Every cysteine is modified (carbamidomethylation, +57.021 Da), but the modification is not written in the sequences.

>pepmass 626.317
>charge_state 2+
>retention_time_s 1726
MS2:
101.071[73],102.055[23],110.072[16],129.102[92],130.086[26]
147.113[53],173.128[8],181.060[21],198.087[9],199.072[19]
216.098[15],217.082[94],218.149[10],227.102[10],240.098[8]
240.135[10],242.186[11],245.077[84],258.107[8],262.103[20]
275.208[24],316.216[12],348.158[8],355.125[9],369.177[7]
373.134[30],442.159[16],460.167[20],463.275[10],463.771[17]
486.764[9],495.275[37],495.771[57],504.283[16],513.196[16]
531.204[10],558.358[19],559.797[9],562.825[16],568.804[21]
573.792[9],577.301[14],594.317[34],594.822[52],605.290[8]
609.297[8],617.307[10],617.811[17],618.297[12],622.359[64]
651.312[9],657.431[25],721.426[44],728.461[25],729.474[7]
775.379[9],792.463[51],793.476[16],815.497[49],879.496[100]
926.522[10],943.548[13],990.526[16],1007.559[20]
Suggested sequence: DEQSAVSM[Oxidation]LKK 0.99
PTMs: oxidation on M8
Explained intensity: 77%
From protein: Spectrin beta chain, non-erythrocytic 1 (SPTBN1, Q01082)
Protein positions: 1623-1633
Organism: Homo sapiens
Precursor neutral mass: 1250.619 Da
Residues the ladder does not order: S7-L9
Fragment assignments:
101.071 → immonium Q
102.055 → immonium E
129.102 → y1-H2O
130.086 → y1-NH3
147.113 → y1
198.087 → internal QS-H2O
216.098 → internal QS
217.082 → a2
240.098 → internal EQ-H2O
242.186 → internal LK
245.077 → b2
258.107 → internal EQ
275.208 → y2
348.158 → internal SM[Oxidation]L
355.125 → b3-H2O
373.134 → b3
442.159 → b4-H2O
460.167 → b4
495.275 → y9-H2O++
495.771 → y9-NH3++
504.283 → y9++
513.196 → b5-H2O
531.204 → b5
558.358 → y5-CH4SO
559.797 → y10-H2O++
568.804 → y10++
594.317 → p-CH4SO++
617.307 → p-H2O++
622.359 → y5
657.431 → y6-CH4SO
721.426 → y6
728.461 → y7-CH4SO
792.463 → y7
815.497 → y8-CH4SO
879.496 → y8
990.526 → y9-NH3
1007.559 → y9

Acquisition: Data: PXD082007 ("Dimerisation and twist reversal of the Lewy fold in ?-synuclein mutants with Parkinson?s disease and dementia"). Material from Homo sapiens was analysed. Sample conditions: material: brain; extract: sarkosyl-insoluble fraction; clinical group: Parkinson's disease; method: label-free LC-MS/MS, Q Exactive Plus. Digestion was done with trypsin. The fragments were produced by HCD.